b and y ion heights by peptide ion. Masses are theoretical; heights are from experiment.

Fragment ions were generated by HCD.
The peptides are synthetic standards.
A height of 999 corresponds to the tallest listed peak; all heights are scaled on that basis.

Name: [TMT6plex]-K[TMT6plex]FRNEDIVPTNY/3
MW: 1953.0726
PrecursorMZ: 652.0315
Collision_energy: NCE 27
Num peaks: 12
182.081 110 y1
296.124 180 y2
397.172 20 y3
494.225 320 y4
567.345 20 b5++
593.293 10 y5
624.859 190 b6++
681.401 240 b7++
730.935 999 b8++
779.461 10 b9++
829.985 150 b10++
887.007 110 b11++

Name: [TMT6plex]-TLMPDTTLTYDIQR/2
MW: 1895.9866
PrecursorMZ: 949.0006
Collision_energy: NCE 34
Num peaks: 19
175.119 291 y1
303.178 83 y2
331.218 624 b1
416.262 833 y3
444.302 999 b2
531.289 83 y4
575.342 999 b3
787.422 291 b5
795.400 42 y6
888.470 42 b6
908.484 42 y7
989.518 83 b7
1009.531 42 y8
1102.602 42 b8
1110.579 291 y9
1322.659 500 y11
1453.699 83 y12
1481.740 83 b11
1566.783 83 y13

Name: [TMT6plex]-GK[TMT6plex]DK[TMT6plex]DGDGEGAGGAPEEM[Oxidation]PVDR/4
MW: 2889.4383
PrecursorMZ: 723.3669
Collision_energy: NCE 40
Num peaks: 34
175.119 999 y1
243.637 54 y4++
290.146 175 y2
372.916 40 b4+++
380.242 310 b3++
389.214 81 y3
411.259 823 b5+++
468.608 756 b7+++
486.267 891 y4
487.615 40 b8+++
494.724 216 y8++
530.629 243 b9+++
549.637 446 b10+++
558.871 54 b4++
573.316 432 b11+++
592.323 716 b12+++
611.330 742 b13+++
616.384 661 b5++
633.302 135 y5
635.009 162 b14+++
644.895 54 b6++
702.409 594 b7++
730.919 108 b8++
744.325 67 y15++
759.477 283 b3
762.345 216 y6
795.441 162 b9++
823.951 270 b10++
859.470 203 b11++
887.981 283 b12++
891.388 162 y7
916.491 594 b13++
952.010 162 b14++
988.440 216 y8

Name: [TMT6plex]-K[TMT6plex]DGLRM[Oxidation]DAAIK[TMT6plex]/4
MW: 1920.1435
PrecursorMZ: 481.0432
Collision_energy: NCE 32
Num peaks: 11
343.559 222 b5+++
351.731 666 b2++
376.276 666 y1
430.913 999 b7+++
454.592 111 b8+++
478.271 111 b9+++
489.360 444 y2
560.397 333 y3
588.352 333 b6++
610.355 222 y9++
631.434 888 y4

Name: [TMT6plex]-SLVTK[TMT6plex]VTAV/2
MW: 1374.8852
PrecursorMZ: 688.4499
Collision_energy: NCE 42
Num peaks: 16
118.086 10 y1
189.123 30 y2
290.171 10 y3
317.202 819 b1
430.286 999 b2
494.334 919 b5++
529.355 869 b3
543.868 490 b6++
594.392 500 b7++
629.910 160 b8++
630.402 480 b4
746.497 150 y5
847.545 300 y6
946.613 100 y7
987.660 50 b5
1059.698 70 y8

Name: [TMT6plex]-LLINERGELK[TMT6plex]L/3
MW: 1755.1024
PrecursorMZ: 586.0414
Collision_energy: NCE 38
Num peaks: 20
132.102 60 y1
343.254 819 b1
456.338 999 b2
472.808 869 y6++
484.808 539 b6++
489.360 749 y2
513.319 60 b7++
537.329 370 y7++
569.422 799 b3
577.840 519 b8++
594.351 210 y8++
602.444 689 y3
634.382 110 b9++
650.893 420 y9++
683.465 500 b4
707.435 839 y10++
731.486 160 y4
788.508 849 y5
812.508 340 b5
1267.757 40 b9

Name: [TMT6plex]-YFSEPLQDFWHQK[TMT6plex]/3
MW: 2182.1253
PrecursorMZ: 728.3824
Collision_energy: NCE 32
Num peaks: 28
321.200 749 y3++
376.276 719 y1
393.234 100 b1
414.240 240 y4++
487.774 270 y5++
504.334 979 y2
540.302 110 b2
545.288 100 y6++
609.317 70 y7++
627.334 130 b3
641.393 959 y3
714.385 250 y9++
756.377 999 b4
822.423 40 y11++
827.473 320 y4
840.406 150 b11++
853.429 50 b5
895.957 70 y12++
904.436 160 b12++
966.513 350 b6
974.541 100 y5
1089.568 170 y6
1094.572 110 b7
1209.599 509 b8
1217.626 50 y7
1356.667 390 b9
1427.763 50 y9
1542.747 140 b10

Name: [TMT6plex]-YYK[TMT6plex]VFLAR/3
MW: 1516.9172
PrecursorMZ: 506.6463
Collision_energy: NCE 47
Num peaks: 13
175.119 999 y1
246.156 140 y2
359.240 100 y3
393.234 430 b1
457.281 659 b3++
481.821 20 y6++
506.309 220 y4
506.815 330 b4++
556.297 190 b2
563.353 50 y7++
580.349 130 b5++
605.377 100 y5
636.891 10 b6++

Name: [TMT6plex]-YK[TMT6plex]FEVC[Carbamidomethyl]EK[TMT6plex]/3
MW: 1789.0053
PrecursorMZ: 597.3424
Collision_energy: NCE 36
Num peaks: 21
333.178 40 y3++
375.749 200 b2++
376.276 310 y1
393.234 160 b1
449.284 140 b3++
505.318 230 y2
513.805 999 b4++
563.339 270 b5++
643.354 180 b6++
665.349 539 y3
699.397 310 y7++
707.876 230 b7++
750.491 40 b2
764.417 410 y4
893.460 180 y5
897.560 30 b3
1026.602 130 b4
1040.528 230 y6
1125.671 70 b5
1285.702 30 b6
1414.744 40 b7

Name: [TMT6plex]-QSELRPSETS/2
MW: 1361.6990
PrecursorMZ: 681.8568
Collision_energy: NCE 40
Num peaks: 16
106.050 60 y1
207.098 200 y2
358.229 450 b1
422.248 450 b5++
445.261 230 b2
514.290 70 b7++
520.225 300 y5
574.303 999 b3
578.812 250 b8++
629.335 110 b9++
676.326 70 y6
687.387 430 b4
789.410 549 y7
843.489 50 b5
918.453 160 y8
1005.485 410 y9

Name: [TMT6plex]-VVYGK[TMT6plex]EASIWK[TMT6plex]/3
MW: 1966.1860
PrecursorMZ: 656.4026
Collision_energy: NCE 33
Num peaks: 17
329.239 709 b1
376.276 420 y1
428.307 390 b2
562.355 529 y2
567.850 659 b6++
603.368 509 b7++
646.884 559 b8++
660.408 100 y7++
675.439 140 y3
688.919 470 y8++
703.426 659 b9++
762.471 320 y4
770.450 639 y9++
796.466 190 b10++
819.985 999 y10++
833.508 270 y5
962.551 110 y6

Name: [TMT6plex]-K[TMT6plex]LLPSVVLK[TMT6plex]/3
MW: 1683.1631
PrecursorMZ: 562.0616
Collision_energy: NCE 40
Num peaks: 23
294.218 549 b1++
294.718 110 y3++
350.760 999 b2++
376.276 849 y1
407.302 879 b3++
455.828 60 b4++
489.360 639 y2
499.344 470 b5++
548.878 270 b6++
549.378 140 y8++
587.428 310 b1
588.428 480 y3
598.413 130 b7++
687.497 150 y4
700.512 210 b2
774.529 200 y5
813.596 180 b3
871.581 659 y6
984.665 50 y7
997.681 70 b5
1096.749 70 b6
1097.750 60 y8
1195.818 60 b7

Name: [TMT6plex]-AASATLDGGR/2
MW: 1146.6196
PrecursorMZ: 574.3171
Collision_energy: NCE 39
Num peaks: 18
175.119 220 y1
232.140 10 y2
289.162 999 y3
301.207 160 b1
372.244 120 b2
404.189 40 y4
459.276 90 b3
517.273 20 y5
530.314 120 b4
618.321 20 y6
631.361 200 b5
689.358 40 y7
744.445 50 b6
776.390 70 y8
847.427 90 y9
859.472 380 b7
916.494 40 b8
973.515 50 b9

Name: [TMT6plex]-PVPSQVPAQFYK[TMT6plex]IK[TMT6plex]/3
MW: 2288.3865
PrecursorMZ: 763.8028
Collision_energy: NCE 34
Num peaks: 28
327.223 30 b1
376.276 450 y1
423.812 50 y3++
426.291 999 b2
489.360 170 y2
505.344 100 y4++
578.878 120 y5++
610.376 50 b4
642.908 90 y6++
726.953 789 y8++
738.435 360 b5
776.487 160 y9++
837.503 420 b6
840.516 40 y10++
846.618 120 y3
884.032 20 y11++
901.024 150 b12++
932.558 629 y12++
957.566 80 b13++
982.093 40 y13++
1005.593 50 b8
1009.681 110 y4
1133.652 30 b9
1156.749 70 y5
1280.720 20 b10
1284.808 30 y6
1355.845 20 y7
1452.898 190 y8